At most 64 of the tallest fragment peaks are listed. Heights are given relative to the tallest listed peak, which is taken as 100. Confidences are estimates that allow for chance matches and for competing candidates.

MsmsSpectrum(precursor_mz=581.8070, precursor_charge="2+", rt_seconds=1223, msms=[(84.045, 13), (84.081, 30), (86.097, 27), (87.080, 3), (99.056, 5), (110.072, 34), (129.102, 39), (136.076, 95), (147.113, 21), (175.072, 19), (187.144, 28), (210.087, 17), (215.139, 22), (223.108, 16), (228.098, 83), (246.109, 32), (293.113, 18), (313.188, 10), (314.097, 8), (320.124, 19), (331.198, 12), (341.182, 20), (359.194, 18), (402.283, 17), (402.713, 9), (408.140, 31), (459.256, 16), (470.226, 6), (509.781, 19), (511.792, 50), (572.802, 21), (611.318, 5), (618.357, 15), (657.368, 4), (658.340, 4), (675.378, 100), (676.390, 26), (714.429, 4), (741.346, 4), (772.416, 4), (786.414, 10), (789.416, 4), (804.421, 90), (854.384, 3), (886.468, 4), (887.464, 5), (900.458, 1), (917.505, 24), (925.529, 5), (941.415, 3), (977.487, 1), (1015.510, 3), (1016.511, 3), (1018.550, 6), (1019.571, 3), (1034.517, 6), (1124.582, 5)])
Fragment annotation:
y6: 675.378
y7: 804.421
b3-18: 228.098
y1-18: 129.102
b3: 246.109
Imm-K-17: 84.081
int(TL-28): 187.144
Imm-L/I: 86.097
y8: 917.505
int(TL): 215.139
p-18^2: 572.802
y1: 147.113
b4-18: 341.182
y9^2: 509.781
b4: 359.194
y3: 402.283
y8^2: 459.256
y5: 618.357
Imm-E-18: 84.045
a4: 331.198
y7-18: 786.414
y7^2: 402.713
b5-18: 470.226
y9: 1018.550
y6-18: 657.368
Putative IDs:
1. GSTLEGSEVRK	99%
Mods: none; Calculated mass: 1161.5990 Da; Explained intensity: 62%; Bond coverage: 7 of 10; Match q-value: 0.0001; Stretches of unproven order: G1-S2, S7-E8, V9-R10

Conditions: The sample originates from Mus musculus. Recorded for this sample: material: nuclear extract; extract: GFP-trap immunoprecipitate. Protease used: trypsin. MS2 spectra: HCD, acquired on Q Exactive HF-X.